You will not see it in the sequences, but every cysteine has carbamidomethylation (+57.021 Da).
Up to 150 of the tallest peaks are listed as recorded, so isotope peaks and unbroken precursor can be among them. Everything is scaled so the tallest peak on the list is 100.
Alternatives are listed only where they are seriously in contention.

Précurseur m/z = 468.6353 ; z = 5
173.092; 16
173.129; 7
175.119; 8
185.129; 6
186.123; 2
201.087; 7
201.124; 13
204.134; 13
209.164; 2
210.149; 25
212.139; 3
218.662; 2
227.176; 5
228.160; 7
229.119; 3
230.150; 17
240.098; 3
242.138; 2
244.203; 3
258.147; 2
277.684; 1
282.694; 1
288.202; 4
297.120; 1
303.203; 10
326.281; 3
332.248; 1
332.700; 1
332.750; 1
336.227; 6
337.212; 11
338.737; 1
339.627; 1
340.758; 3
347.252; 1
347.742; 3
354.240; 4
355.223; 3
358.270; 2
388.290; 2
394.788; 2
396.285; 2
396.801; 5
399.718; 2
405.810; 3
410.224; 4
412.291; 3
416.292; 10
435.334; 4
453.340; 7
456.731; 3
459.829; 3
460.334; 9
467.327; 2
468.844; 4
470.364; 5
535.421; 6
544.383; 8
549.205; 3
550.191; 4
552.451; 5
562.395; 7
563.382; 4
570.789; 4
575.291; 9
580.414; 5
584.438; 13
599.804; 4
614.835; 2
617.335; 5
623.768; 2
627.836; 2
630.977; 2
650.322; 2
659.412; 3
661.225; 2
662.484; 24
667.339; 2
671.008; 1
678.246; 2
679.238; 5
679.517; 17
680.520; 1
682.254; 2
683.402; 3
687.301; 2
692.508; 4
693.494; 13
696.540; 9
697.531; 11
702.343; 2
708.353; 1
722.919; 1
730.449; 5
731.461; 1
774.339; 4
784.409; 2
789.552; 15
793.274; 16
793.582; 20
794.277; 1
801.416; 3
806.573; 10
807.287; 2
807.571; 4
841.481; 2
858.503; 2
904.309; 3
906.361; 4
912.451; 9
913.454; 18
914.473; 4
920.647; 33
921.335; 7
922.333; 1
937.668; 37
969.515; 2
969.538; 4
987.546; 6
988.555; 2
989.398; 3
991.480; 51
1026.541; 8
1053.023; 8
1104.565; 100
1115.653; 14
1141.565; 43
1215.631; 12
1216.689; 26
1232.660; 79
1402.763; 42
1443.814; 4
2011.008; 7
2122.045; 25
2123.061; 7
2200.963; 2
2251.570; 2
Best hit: AEQGEHDENITKEQADKIVGK - 0.99
Mods: none
Molecular formula: C97H159N29O38
Theoretical neutral mass: 2338.1401 Da
Precursor error: +0.0 ppm
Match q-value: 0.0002
Neutral mass: 2338.140 Da
Order not shown by the fragments: A1-E2, G4-E8, N9-I10, G20-K21
Peaks accounted for: [(173.092, "a_2"), (186.123, "y_2-H2O"), (201.087, "b_2"), (204.134, "y_2"), (303.203, "y_3"), (416.292, "y_4"), (544.383, "y_5"), (659.412, "y_6"), (671.008, "y_18+++"), (730.449, "y_7"), (841.481, "y_8-NH3"), (858.503, "y_8"), (969.538, "y_9-H2O"), (987.546, "y_9"), (988.555, "y_9 13C"), (1115.653, "y_10"), (1216.689, "y_11"), (1443.814, "y_13"), (2011.008, "y_18"), (2122.045, "y_19-NH3"), (2123.061, "y_19-NH3 13C")]

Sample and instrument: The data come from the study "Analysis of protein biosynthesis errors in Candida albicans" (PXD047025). Sample species: Candida albicans. Glass-bead lysis, then 12% SDS-PAGE with 8 gel fractions per lane and in-gel tryptic digestion. C18 nanoLC with a 92 min gradient on a Q Exactive, DDA top-10 HCD. Reinjections used exclusion lists of the most abundant peptides. Conditions of this sample: strain: T0; genotype: wild type; material: cells; medium: YPD; time: exponential phase (OD 1.0-1.5). The proteins underwent trypsin digestion. Run on Q Exactive.